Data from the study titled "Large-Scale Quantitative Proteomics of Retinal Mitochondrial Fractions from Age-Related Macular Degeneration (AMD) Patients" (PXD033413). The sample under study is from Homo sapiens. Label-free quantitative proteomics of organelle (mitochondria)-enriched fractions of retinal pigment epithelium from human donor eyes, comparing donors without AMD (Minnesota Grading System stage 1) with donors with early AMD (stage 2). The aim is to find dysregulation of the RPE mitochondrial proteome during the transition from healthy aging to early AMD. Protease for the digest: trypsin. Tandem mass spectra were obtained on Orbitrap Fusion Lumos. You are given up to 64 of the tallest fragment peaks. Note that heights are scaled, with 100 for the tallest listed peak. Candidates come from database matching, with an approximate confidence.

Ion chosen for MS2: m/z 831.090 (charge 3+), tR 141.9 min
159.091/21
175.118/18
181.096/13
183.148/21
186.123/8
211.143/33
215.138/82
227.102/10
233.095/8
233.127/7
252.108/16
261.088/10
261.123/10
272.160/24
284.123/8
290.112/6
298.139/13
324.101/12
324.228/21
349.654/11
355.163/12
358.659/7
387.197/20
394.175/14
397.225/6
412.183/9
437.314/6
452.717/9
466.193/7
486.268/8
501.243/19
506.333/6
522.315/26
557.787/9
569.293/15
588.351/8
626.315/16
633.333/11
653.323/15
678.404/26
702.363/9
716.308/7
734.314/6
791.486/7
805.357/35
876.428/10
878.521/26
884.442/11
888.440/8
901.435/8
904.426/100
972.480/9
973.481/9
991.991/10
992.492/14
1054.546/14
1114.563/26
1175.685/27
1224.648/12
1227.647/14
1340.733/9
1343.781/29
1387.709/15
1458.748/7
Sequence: HNPGGPSSAVPLLLSYFQGPEAGPV
Probability correct: 0.99
Formula: C114H171N29O34
Bond coverage: 13 of 24
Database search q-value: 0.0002
From protein: Retinol-binding protein 3 (RBP3, P10745)
Protein's organism: Homo sapiens
Measured neutral mass: 2490.248 Da
Specificity: one end was not made by the enzyme
Fragment assignments: PL-28 internal (183.15) | PL internal (211.14) | y2 (215.14) | PE internal (227.10) | b2 (252.11) | y3 (272.16) | GPE internal (284.12) | PEA internal (298.14) | PLL internal (324.23) | GPEA internal (355.16) | b8-18^2 (358.66) | b9-18^2 (394.18) | QGPE internal (412.18) | PLLL internal (437.31) | b10^2 (452.72) | b11^2 (501.24) | b12^2 (557.79) | y6 (569.29) | y7 (626.32) | b8-18 (716.31) | b8 (734.31) | b9 (805.36) | a10 (876.43) | y9 (901.44) | b10 (904.43) | b12 (1114.56) | b13 (1227.65) | b14 (1340.73)